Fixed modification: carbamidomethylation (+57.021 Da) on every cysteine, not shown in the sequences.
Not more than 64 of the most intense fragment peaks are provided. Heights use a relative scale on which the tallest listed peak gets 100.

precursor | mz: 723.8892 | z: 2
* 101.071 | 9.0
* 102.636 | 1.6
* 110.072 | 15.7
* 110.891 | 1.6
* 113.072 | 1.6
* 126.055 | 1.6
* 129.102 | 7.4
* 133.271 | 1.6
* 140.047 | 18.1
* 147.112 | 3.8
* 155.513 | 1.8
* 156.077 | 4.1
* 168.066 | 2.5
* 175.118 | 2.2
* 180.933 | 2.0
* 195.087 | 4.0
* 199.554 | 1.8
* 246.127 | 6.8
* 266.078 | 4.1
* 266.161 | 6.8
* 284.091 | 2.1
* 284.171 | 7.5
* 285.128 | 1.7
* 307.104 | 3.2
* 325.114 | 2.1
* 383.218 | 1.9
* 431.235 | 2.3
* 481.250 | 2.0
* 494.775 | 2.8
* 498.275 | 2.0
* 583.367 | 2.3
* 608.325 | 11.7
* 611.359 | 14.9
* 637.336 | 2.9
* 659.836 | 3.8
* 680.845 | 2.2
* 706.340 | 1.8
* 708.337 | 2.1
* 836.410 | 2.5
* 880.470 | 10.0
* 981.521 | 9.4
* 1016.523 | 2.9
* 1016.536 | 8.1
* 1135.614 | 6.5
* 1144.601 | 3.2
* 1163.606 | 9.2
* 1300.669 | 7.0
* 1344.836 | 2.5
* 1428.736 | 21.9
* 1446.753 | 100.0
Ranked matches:
1. RNNIIPNGHFHK [good]
Mods: none
Chemical formula: C64H99N23O16
Theoretical neutral mass: 1445.7640 Da
Peak identities:
110.072 H immonium
129.102 y1-H2O
147.112 y1
266.161 y2-H2O
284.171 y2
431.235 y3
481.250 b4-NH3
498.275 b4
583.367 a5
611.359 b5
637.336 y11-NH3++
836.410 y7
1016.536 b9
1135.614 a10
1163.606 b10
1300.669 b11

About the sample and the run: Sample organism: Nematostella vectensis. Protein cleavage by trypsin. MS/MS acquired on Q Exactive. Note that fragments of known charge are reported as if singly charged.